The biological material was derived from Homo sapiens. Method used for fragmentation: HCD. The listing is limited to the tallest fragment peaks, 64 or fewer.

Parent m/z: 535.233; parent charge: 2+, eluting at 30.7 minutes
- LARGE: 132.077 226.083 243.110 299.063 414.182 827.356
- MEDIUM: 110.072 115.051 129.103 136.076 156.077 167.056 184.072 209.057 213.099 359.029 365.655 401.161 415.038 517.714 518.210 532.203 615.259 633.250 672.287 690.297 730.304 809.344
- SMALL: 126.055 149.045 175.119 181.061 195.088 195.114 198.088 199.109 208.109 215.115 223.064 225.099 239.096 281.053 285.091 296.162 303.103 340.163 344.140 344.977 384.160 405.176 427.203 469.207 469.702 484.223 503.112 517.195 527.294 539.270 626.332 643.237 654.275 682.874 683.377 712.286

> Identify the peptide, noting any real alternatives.
  NQPPTMGMGH	secure, 99%

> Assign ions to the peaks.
{"immonium H": 110.072, "y1": 156.077, "y2-H2O": 195.088, "int(PP)": 195.114, "int(PT)": 199.109, "y2": 213.099, "a2": 215.115, "b2-H2O": 225.099, "b2-NH3": 226.083, "b2": 243.110, "int(PPT)": 296.162, "b3": 340.163, "y3": 344.140, "y7++": 365.655, "y4": 401.161, "y8-H2O++": 405.176, "y8++": 414.182, "int(PPTM)": 427.203, "y9-H2O++": 469.207, "y9-NH3++": 469.702, "int(PPTMG)": 484.223, "int(PTMGM)": 518.210, "y5": 532.203, "y6": 633.250, "y7-H2O": 712.286, "y7": 730.304, "y8-H2O": 809.344, "y8": 827.356}